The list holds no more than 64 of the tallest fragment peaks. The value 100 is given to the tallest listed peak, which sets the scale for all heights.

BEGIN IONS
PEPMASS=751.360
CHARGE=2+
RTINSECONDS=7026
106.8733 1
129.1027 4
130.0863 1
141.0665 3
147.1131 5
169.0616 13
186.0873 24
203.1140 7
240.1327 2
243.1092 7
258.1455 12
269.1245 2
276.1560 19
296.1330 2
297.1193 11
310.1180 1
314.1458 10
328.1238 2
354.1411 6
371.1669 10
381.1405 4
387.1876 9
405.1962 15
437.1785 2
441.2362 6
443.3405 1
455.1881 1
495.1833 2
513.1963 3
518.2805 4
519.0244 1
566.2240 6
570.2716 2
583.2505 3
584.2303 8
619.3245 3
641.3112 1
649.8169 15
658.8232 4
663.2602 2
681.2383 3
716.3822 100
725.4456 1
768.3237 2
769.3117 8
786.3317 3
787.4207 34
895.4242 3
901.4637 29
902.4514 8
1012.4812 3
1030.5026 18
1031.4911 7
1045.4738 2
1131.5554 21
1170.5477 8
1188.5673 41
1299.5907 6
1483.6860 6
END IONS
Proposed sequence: ANQGTENAPTLEEK 99%
Modifications: none
Chemical formula: C61H100N18O26
Monoisotopic mass: 1500.7056 Da
Share of listed intensity explained: 87%
Source protein: Plasminogen-binding protein PgbA (pgbA, Q9ZLW8)
Position in protein: 274-287
Taxon: Helicobacter pylori
Precursor neutral mass: 1500.705 Da
Fragment matches: y1-H2O (129.1027), y1-NH3 (130.0863), y1 (147.1131), b2-NH3 (169.0616), b2 (186.0873), internal NQ (243.1092), y2-H2O (258.1455), y2 (276.1560), b3-H2O (296.1330), b3-NH3 (297.1193), b3 (314.1458), b4-NH3 (354.1411), b4 (371.1669), y3-H2O (387.1876), y3 (405.1962), internal PTLE (441.2362), b5-NH3 (455.1881), y4 (518.2805), b6-H2O (583.2505), b6-NH3 (584.2303), y5 (619.3245), y12-H2O 2+ (649.8169), y12 2+ (658.8232), y6 (716.3822), b8-H2O (768.3237), b8-NH3 (769.3117), b8 (786.3317), y7 (787.4207), y8 (901.4637), y9-H2O (1012.4812), y9 (1030.5026), y10 (1131.5554), y11-H2O (1170.5477), y11 (1188.5673), y12-NH3 (1299.5907)

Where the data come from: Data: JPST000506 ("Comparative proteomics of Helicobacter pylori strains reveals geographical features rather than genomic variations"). Sample conditions: organism: Helicobacter pylori. Enzyme: trypsin.